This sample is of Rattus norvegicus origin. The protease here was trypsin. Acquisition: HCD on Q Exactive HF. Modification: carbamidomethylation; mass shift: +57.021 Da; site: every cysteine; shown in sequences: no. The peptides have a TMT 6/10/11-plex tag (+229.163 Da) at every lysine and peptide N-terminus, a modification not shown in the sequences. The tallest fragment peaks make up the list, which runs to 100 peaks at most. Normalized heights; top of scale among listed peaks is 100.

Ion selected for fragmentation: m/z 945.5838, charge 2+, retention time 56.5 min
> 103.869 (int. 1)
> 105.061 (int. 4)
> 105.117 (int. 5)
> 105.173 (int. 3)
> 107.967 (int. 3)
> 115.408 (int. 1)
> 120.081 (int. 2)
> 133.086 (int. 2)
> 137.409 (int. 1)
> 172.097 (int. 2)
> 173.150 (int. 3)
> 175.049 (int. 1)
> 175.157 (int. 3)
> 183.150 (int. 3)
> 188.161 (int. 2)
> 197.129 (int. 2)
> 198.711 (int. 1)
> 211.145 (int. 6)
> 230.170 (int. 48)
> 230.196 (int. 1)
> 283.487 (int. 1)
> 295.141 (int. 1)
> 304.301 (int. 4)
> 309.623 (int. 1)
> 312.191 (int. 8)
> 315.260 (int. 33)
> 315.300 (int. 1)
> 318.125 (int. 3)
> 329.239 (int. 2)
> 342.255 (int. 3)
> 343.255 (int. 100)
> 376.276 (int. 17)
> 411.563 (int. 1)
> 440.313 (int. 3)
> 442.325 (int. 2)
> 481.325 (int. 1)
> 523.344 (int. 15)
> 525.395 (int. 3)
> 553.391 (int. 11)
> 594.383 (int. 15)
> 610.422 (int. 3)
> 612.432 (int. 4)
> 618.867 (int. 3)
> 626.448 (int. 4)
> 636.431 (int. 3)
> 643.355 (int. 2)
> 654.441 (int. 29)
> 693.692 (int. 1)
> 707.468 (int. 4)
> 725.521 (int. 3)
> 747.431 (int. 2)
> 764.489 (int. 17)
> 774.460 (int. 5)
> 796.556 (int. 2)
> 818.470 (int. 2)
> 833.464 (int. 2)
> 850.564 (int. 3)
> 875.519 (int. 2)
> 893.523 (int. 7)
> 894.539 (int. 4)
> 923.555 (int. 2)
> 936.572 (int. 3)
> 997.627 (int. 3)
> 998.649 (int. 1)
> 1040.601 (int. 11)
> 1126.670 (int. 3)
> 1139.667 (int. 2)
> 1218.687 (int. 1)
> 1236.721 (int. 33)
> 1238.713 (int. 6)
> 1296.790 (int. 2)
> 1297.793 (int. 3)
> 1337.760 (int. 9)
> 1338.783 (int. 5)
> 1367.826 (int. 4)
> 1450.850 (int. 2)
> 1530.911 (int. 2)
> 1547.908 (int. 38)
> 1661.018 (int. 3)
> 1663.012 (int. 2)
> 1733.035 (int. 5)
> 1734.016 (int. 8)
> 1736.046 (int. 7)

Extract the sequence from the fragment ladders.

Precursor record: m/z 945.5838 | charge 2+ | neutral mass 1889.153 Da.

The y ladder begins at 19.018 (water plus a proton) and is read from the C-terminus:
y1 376.276: +357.258 = K(+229.16)
y2 523.344: +147.068 = F
y3 594.383: +71.039 = A
y4 707.468: +113.085 = L/I
y5 764.489: +57.021 = G
y6 893.523: +129.034 = E
y7 1040.601: +147.078 = F
y8 1139.667: +99.066 = V
y9 1236.721: +97.054 = P
y10 1337.760: +101.039 = T
y11 1450.850: +113.090 = L/I
y12 1547.908: +97.058 = P
Interval from the last y ion to the full peptide (MH+): 342.25 = L/I with the terminal +229.16

b series, reading in from the N-terminus, initial value a proton (1.007):
b1 343.255: +342.248 = L/I with the terminal +229.16
b2 440.313: +97.058 = P
b3 553.391: +113.078 = L/I
b4 654.441: +101.050 = T
b6 850.564: +196.123 = perhaps P + V (order unknown)
b7 997.627: +147.063 = F
b8 1126.670: +129.043 = E
b10 1296.790: +170.120 = perhaps A + V, or G + L/I (order unknown)
b11 1367.826: +71.036 = A
MH+ minus water minus the last b ion: 504.32 = perhaps F + K(+229.16) (order unknown)

Match: LPLTPVFEGLAFK, calculated mass 1889.143 Da. Note that the steps do not separate L from I.

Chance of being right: 99%
Marked peaks: 376.276 = y1; 523.344 = y2; 594.383 = y3; 707.468 = y4; 764.489 = y5; 893.523 = y6; 1040.601 = y7; 1139.667 = y8; 1236.721 = y9; 618.867 = y9++; 1337.760 = y10; 1450.850 = y11; 1547.908 = y12; 774.460 = y12++; 343.255 = b1; 440.313 = b2; 553.391 = b3; 654.441 = b4; 850.564 = b6; 997.627 = b7; 1126.670 = b8; 1296.790 = b10; 1367.826 = b11; 875.519 = y6-H2O; 636.431 = b4-H2O; 315.260 = a1; 525.395 = a3; 626.448 = a4; 936.572 = precursor-H2O++; 183.150 = PL-CO internal; 197.129 = PV internal; 211.145 = PL internal; 312.191 = PLT internal; 120.081 = imm F; 230.170 = cleaved tag; 1297.793 = b10 isotope